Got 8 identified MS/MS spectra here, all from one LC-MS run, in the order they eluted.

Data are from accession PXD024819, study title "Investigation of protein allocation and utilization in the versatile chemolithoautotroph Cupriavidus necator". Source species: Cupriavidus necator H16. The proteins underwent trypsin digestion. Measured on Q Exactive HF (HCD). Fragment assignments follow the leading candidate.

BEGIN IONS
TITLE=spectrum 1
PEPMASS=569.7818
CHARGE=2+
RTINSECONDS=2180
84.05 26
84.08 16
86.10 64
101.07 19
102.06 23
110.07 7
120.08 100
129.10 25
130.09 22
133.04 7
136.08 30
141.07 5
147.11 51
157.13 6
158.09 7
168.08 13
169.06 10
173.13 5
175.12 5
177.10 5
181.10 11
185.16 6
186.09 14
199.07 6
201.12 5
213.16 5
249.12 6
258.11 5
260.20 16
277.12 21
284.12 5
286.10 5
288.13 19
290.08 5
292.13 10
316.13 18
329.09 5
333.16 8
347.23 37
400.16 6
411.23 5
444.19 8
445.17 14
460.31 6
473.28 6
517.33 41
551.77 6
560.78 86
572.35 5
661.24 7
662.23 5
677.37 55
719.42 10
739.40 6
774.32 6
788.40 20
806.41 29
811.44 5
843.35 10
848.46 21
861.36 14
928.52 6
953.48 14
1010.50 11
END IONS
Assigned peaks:
| m/z | ion |
|---|---|
| 120.08 | imm. F |
| 560.78 | precursor-H2O++ |
| 86.10 | imm. L/I |
| 677.37 | y(6) |
| 147.11 | y(1) |
| 517.33 | y(5) |
| 347.23 | y(3) |
| 806.41 | y(7) |
| 84.05 | imm. E-H2O |
| 129.10 | y(1)-H2O |
| 102.06 | imm. E |
| 130.09 | y(1)-NH3 |
| 277.12 | int FE |
| 788.40 | y(7)-H2O |
| 101.07 | a(1) |
| 316.13 | b(3)-NH3 |
| 260.20 | y(2) |
| 84.08 | imm. K-NH3 |
| 445.17 | b(4)-NH3 |
| 861.36 | b(8)-H2O |
| 953.48 | y(8) |
| 186.09 | b(2) |
| 168.08 | b(2)-H2O |
| 1010.50 | y(9) |
| 169.06 | b(2)-NH3 |
| 333.16 | b(3) |
| 444.19 | b(4)-H2O |
| 133.04 | imm. C(cam) |
| 661.24 | b(6)-H2O |
| 158.09 | a(2) |
| 774.32 | b(7)-H2O |
| 249.12 | int FE-CO |
| 460.31 | y(4) |
| 173.13 | int LS-CO |
| 201.12 | int LS |
| 662.23 | b(6)-NH3 |
| 290.08 | int EC(+57.02) |
What it could be:
- QGFEC(+57.02)GLSIK	very high, 99%
Mass error: +0.2 ppm | Intensity explained: 79% | Bonds covered: 9 of 9
Likely co-fragmented peptide: YQEFVLQGR, 2+, precursor 570.30. Ions: y(1) 175.12, b(2) 292.13, y(4) 473.28, y(5) 572.35, y(6) 719.42, y(7) 848.46

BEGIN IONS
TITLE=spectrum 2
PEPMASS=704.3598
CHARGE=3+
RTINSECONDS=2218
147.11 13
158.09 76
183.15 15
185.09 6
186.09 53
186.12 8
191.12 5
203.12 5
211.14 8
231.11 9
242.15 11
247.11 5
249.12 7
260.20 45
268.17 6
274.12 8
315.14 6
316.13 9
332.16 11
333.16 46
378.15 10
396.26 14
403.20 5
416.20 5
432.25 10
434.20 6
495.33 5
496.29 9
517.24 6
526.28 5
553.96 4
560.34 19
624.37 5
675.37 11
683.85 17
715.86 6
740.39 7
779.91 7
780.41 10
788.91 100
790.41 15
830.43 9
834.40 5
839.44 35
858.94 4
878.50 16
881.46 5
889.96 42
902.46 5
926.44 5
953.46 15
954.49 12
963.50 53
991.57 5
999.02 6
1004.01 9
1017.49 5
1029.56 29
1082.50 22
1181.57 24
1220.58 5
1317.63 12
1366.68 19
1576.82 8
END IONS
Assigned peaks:
| m/z | ion |
|---|---|
| 788.91 | y(14)++ |
| 158.09 | a(2) |
| 186.09 | b(2) |
| 963.50 | y(17)++ |
| 333.16 | b(3) |
| 260.20 | y(2) |
| 889.96 | y(16)++ |
| 839.44 | y(15)++ |
| 1181.57 | y(10) |
| 1082.50 | y(9) |
| 560.34 | y(5) |
| 1366.68 | y(12) |
| 683.85 | y(12)++ |
| 953.46 | y(8) |
| 183.15 | int PI-CO |
| 396.26 | int PIGK |
| 147.11 | y(1) |
| 954.49 | y(17)-H2O++ |
| 675.37 | y(6) |
| 780.41 | y(14)-H2O++ isotope |
| 432.25 | y(4) |
| 830.43 | y(15)-H2O++ |
| 316.13 | b(3)-NH3 |
| 231.11 | int FT-H2O |
| 1576.82 | y(14) |
| 186.12 | int GK |
| 211.14 | int PI |
| 249.12 | int FT |
| 740.39 | y(13)++ |
| 779.91 | y(14)-H2O++ |
| 517.24 | b(5)-H2O |
| 315.14 | b(3)-H2O |
| 999.02 | y(18)++ |
| 434.20 | b(4) |
| 268.17 | int PIG |
| 926.44 | b(17)++ |
| 416.20 | b(4)-H2O |
| 495.33 | int PIGKV |
| 624.37 | int PIGKVE |
What it could be:
- NAFTTPIGKVEYDDKGDLK	very high, 99%
Mass error: -0.3 ppm | Intensity explained: 79% | Bonds covered: 15 of 18

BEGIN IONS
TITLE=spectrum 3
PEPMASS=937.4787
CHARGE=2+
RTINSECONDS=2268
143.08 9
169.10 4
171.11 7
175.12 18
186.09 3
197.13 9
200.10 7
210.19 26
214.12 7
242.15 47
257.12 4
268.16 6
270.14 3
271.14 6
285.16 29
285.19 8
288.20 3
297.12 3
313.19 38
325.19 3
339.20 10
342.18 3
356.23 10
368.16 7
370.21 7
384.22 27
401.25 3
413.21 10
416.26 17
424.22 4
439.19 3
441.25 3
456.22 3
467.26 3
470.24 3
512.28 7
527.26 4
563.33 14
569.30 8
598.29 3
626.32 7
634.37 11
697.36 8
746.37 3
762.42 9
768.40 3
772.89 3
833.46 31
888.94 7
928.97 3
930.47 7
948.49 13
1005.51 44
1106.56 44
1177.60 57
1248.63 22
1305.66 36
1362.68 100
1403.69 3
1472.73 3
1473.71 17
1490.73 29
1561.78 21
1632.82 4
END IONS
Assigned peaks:
| m/z | ion |
|---|---|
| 1362.68 | y(15) |
| 1177.60 | y(12) |
| 242.15 | b(3) |
| 1005.51 | y(10) |
| 1106.56 | y(11) |
| 313.19 | b(4) |
| 1305.66 | y(14) |
| 833.46 | y(8) |
| 1490.73 | y(16) |
| 384.22 | b(5) |
| 1248.63 | y(13) |
| 1561.78 | y(17) |
| 175.12 | y(1) |
| 416.26 | y(4) |
| 1473.71 | y(16)-NH3 |
| 563.33 | y(5) |
| 948.49 | y(9) |
| 634.37 | y(6) |
| 356.23 | a(5) |
| 143.08 | b(2) |
| 762.42 | y(7) |
| 569.30 | b(7) |
| 697.36 | b(9) |
| 285.19 | a(4) |
| 512.28 | b(6) |
| 171.11 | int AV |
| 930.47 | y(9)-H2O |
| 626.32 | b(8) |
| 370.21 | int VAAQ |
| 200.10 | int AQ |
| 271.14 | int AAQ |
| 257.12 | int AQG |
| 1632.82 | y(18) |
| 768.40 | b(10) |
| 288.20 | y(2) |
| 1472.73 | y(16)-H2O |
| 928.97 | precursor-NH3++ |
| 186.09 | int QG |
What it could be:
- AAVAAQGGAATGDAQAFGALR	very high, 99%
Mass error: -0.7 ppm | Intensity explained: 81% | Bonds covered: 18 of 20

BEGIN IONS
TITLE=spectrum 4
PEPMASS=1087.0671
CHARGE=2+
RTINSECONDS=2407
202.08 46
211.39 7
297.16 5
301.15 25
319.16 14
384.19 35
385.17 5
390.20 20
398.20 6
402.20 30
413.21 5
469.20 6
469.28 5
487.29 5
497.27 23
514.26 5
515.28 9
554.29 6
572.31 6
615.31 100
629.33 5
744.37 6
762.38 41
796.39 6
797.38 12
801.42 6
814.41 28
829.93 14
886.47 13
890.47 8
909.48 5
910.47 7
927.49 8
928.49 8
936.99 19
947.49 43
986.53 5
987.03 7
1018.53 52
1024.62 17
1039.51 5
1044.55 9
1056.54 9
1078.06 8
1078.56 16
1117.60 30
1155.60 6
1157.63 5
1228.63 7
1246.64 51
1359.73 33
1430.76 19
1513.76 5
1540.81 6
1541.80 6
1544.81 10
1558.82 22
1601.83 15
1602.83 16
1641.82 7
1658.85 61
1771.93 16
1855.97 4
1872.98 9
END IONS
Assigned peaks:
| m/z | ion |
|---|---|
| 615.31 | y(6) |
| 1658.85 | y(17) |
| 1018.53 | y(10) |
| 1246.64 | y(12) |
| 202.08 | b(2) |
| 947.49 | y(9) |
| 762.38 | y(7) |
| 384.19 | b(4)-H2O |
| 1359.73 | y(13) |
| 402.20 | b(4) |
| 1117.60 | y(11) |
| 814.41 | b(9) |
| 301.15 | b(3) |
| 497.27 | b(5)-H2O |
| 1558.82 | b(16) |
| 390.20 | y(4) |
| 936.99 | y(19)++ |
| 1430.76 | y(14) |
| 1602.83 | y(16) isotope |
| 1078.56 | precursor-NH3++ |
| 1771.93 | y(18) |
| 1601.83 | y(16) |
| 829.93 | y(17)++ |
| 319.16 | y(3) |
| 886.47 | y(18)++ |
| 797.38 | b(9)-NH3 |
| 1544.81 | y(15) |
| 1872.98 | y(19) |
| 1056.54 | b(11) |
| 515.28 | b(5) |
| 928.49 | b(10) isotope |
| 890.47 | y(8) |
| 1078.06 | precursor-H2O++ |
| 927.49 | b(10) |
| 910.47 | b(10)-NH3 |
| 1228.63 | y(12)-H2O |
| 987.03 | y(20)++ isotope |
| 1641.82 | y(17)-NH3 |
| 801.42 | y(16)++ |
| 796.39 | b(9)-H2O |
| 1541.80 | b(16)-NH3 |
| 469.20 | int PQAGD |
| 572.31 | b(6) |
| 744.37 | y(7)-H2O |
| 1540.81 | b(16)-H2O |
| 1155.60 | b(12) |
| 554.29 | b(6)-H2O |
| 1039.51 | b(11)-NH3 |
| 629.33 | b(7) |
| 909.48 | b(10)-H2O |
| 986.53 | y(20)++ |
| 297.16 | int PQA |
| 487.29 | a(5) |
| 385.17 | b(4)-NH3 |
| 1855.97 | y(19)-NH3 |
What it could be:
- SNVTLGGNAIEVAGKFPQAGDK	very high, 99%
Mass error: +1.0 ppm | Intensity explained: 94% | Bonds covered: 17 of 21

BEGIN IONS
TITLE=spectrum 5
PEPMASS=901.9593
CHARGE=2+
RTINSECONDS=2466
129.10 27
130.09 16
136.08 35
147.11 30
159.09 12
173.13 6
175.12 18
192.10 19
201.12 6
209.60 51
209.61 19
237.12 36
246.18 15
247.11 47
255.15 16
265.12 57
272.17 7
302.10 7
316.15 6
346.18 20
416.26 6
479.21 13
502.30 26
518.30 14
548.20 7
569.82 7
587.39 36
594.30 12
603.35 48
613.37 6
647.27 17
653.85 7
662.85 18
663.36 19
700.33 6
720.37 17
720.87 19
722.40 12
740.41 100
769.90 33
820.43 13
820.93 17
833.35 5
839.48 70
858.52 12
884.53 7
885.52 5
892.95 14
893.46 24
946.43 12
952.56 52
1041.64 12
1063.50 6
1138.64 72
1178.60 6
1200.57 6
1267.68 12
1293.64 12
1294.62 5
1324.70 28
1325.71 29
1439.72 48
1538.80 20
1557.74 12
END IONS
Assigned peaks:
| m/z | ion |
|---|---|
| 740.41 | y(7) |
| 1138.64 | y(10) |
| 839.48 | y(8) |
| 265.12 | b(2) |
| 952.56 | y(9) |
| 1439.72 | y(13) |
| 603.35 | y(6) |
| 247.11 | b(2)-H2O |
| 237.12 | a(2) |
| 136.08 | imm. Y |
| 769.90 | y(14)++ |
| 147.11 | y(1) |
| 1325.71 | y(12) isotope |
| 1324.70 | y(12) |
| 129.10 | y(1)-H2O |
| 502.30 | y(5) |
| 1538.80 | y(14) |
| 346.18 | b(3)-H2O |
| 720.87 | y(13)++ isotope |
| 663.36 | y(12)++ isotope |
| 662.85 | y(12)++ |
| 820.93 | y(15)++ isotope |
| 647.27 | b(6)-H2O |
| 720.37 | y(13)++ |
| 130.09 | y(1)-NH3 |
| 246.18 | y(2) |
| 892.95 | precursor-H2O++ |
| 479.21 | b(4) |
| 820.43 | y(15)++ |
| 722.40 | y(7)-H2O |
| 1267.68 | y(11) |
| 946.43 | b(8)-H2O |
| 1557.74 | b(14) |
| 159.09 | imm. W |
| 569.82 | y(10)++ |
| 302.10 | int DGE |
| 653.85 | y(12)-H2O++ |
| 1200.57 | b(10) |
| 201.12 | int TV |
| 316.15 | int TVD |
| 1063.50 | b(9) |
| 173.13 | int TV-CO |
| 833.35 | b(7)-H2O |
What it could be:
- YTVDGEWLVHTGAQVK	very high, 99%
Mass error: +2.3 ppm | Intensity explained: 78% | Bonds covered: 13 of 15

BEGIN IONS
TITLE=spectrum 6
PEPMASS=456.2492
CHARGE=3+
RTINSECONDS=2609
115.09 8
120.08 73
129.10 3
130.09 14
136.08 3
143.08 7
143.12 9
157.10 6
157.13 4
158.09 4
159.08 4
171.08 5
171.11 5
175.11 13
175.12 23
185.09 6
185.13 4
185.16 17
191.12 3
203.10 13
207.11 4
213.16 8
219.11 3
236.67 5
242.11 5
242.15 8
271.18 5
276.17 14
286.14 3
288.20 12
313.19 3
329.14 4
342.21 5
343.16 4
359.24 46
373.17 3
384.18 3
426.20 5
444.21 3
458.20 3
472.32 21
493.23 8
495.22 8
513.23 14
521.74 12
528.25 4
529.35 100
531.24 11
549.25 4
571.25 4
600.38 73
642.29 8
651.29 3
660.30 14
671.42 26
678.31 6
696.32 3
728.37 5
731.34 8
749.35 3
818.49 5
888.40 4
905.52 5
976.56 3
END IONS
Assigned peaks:
| m/z | ion |
|---|---|
| 529.35 | y(5) |
| 600.38 | y(6) |
| 120.08 | imm. F |
| 359.24 | y(3) |
| 671.42 | y(7) |
| 175.12 | y(1) |
| 472.32 | y(4) |
| 175.11 | a(2) |
| 203.10 | b(2) |
| 288.20 | y(2) |
| 531.24 | b(6)-H2O |
| 143.12 | int GL-CO |
| 242.15 | int AGL |
| 115.09 | int AA-CO |
| 143.08 | int AA |
| 678.31 | b(7)-H2O |
| 185.09 | b(2)-H2O |
| 271.18 | y(2)-NH3 |
| 236.67 | y(4)++ |
| 818.49 | y(8) |
| 171.11 | int GL |
| 905.52 | y(9) |
| 342.21 | y(3)-NH3 |
| 185.13 | int LA |
| 549.25 | b(6) |
| 159.08 | int SA |
| 157.13 | int LA-CO |
| 158.09 | y(1)-NH3 |
| 749.35 | b(8)-H2O |
| 444.21 | b(5)-H2O |
| 286.14 | b(3)-H2O |
| 191.12 | int FA-CO |
| 976.56 | y(10) |
| 219.11 | int FA |
| 373.17 | b(4)-H2O |
| 696.32 | b(7) |
| 313.19 | int AAGL |
What it could be:
- TTTSASFAAGLALR	very high, 99%
Mass error: +0.4 ppm | Intensity explained: 74% | Bonds covered: 11 of 13

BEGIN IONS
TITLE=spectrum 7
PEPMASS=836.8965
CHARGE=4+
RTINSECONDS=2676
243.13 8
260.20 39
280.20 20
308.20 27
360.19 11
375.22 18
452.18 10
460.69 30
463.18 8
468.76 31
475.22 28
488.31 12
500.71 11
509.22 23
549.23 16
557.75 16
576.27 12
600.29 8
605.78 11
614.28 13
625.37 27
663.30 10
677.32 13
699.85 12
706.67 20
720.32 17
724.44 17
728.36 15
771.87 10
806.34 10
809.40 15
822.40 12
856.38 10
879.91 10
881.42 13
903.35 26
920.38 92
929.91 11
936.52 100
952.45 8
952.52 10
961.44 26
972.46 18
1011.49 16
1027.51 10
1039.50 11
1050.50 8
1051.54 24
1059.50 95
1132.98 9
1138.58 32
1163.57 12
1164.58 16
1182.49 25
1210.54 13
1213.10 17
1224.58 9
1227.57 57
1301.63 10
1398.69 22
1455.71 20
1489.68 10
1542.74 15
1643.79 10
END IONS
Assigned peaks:
| m/z | ion |
|---|---|
| 936.52 | y(8) |
| 1059.50 | y(19)++ |
| 920.38 | b(8) |
| 1227.57 | b(11) |
| 260.20 | y(2) |
| 1138.58 | y(10) |
| 468.76 | y(8)++ |
| 460.69 | b(8)++ |
| 475.22 | int PVYD |
| 308.20 | int PPI |
| 625.37 | y(5) |
| 961.44 | y(17)++ |
| 903.35 | b(8)-NH3 |
| 1051.54 | y(9) |
| 509.22 | b(9)++ |
| 1398.69 | y(12) |
| 706.67 | y(19)+++ |
| 1455.71 | y(13) |
| 375.22 | y(3) |
| 1213.10 | y(22)++ |
| 724.44 | y(6) |
| 549.23 | b(10)-NH3++ |
| 557.75 | b(10)++ |
| 1164.58 | y(21)++ |
| 1542.74 | y(14) |
| 728.36 | y(13)++ |
| 1210.54 | b(11)-NH3 |
| 677.32 | int PDVHID |
| 614.28 | b(11)++ |
| 699.85 | y(12)++ |
| 1163.57 | b(11)-CH4SO |
| 488.31 | y(4) |
| 822.40 | y(15)++ |
| 576.27 | int PVYDT |
| 360.19 | int PVY |
| 605.78 | b(11)-NH3++ |
| 500.71 | b(9)-NH3++ |
| 452.18 | b(8)-NH3++ |
| 856.38 | b(8)-CH4SO |
| 1643.79 | y(15) |
| 663.30 | int PVYDTS |
| 1301.63 | y(11) |
| 806.34 | b(7) |
| 879.91 | y(16)++ |
| 771.87 | y(14)++ |
| 952.45 | y(17)-H2O++ |
| 1050.50 | y(19)-H2O++ |
| 463.18 | int PYSD |
What it could be:
- TDKGEM(+15.99)QNPPIPVYDTSGPYSDPDVHIDLK	very high, 99%
Mass error: +0.4 ppm | Intensity explained: 84% | Bonds covered: 20 of 29

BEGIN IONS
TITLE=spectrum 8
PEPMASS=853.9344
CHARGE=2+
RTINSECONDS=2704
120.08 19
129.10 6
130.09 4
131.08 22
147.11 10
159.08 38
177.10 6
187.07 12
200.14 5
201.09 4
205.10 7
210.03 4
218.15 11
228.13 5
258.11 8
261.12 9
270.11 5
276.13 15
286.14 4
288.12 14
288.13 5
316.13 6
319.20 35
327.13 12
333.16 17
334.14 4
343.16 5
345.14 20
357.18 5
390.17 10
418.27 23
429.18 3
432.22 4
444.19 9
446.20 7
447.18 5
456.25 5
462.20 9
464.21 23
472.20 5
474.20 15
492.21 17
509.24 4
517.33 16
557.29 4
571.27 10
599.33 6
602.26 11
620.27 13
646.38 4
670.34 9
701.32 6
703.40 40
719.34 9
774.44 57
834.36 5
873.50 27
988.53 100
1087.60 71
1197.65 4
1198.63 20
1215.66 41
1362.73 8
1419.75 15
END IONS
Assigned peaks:
| m/z | ion |
|---|---|
| 988.53 | y(10) |
| 1087.60 | y(11) |
| 774.44 | y(8) |
| 1215.66 | y(12) |
| 703.40 | y(7) |
| 159.08 | b(2) |
| 319.20 | y(3) |
| 873.50 | y(9) |
| 464.21 | a(5) |
| 418.27 | y(4) |
| 131.08 | a(2) |
| 345.14 | b(4) |
| 1198.63 | y(12)-NH3 |
| 120.08 | imm. F |
| 492.21 | b(5) |
| 333.16 | int GFQ |
| 517.33 | y(5) |
| 1419.75 | y(14) |
| 474.20 | b(5)-H2O |
| 276.13 | int FQ |
| 288.12 | b(3) |
| 620.27 | b(6) |
| 327.13 | b(4)-H2O |
| 187.07 | int EG |
| 602.26 | b(6)-H2O |
| 218.15 | y(2) |
| 147.11 | y(1) |
| 719.34 | b(7) |
| 462.20 | int EGFQ |
| 258.11 | int AEG |
| 1362.73 | y(13) |
| 205.10 | int GF |
| 599.33 | y(12)-H2O++ |
| 701.32 | b(7)-H2O |
| 129.10 | y(1)-H2O |
| 177.10 | int GF-CO |
| 316.13 | int EGF-H2O |
| 270.11 | b(3)-H2O |
| 343.16 | int QVD |
| 357.18 | int VAGE |
| 834.36 | b(8) |
| 228.13 | int QV |
| 200.14 | y(2)-H2O |
| 646.38 | y(6) |
| 201.09 | int AE |
| 1197.65 | y(12)-H2O |
| 334.14 | int EGF |
| 130.09 | y(1)-NH3 |
| 286.14 | int DVA |
| 432.22 | int GFQV |
What it could be:
- SAEGFQVDVAGEVVTAK	very high, 99%
Mass error: +1.2 ppm | Intensity explained: 90% | Bonds covered: 15 of 16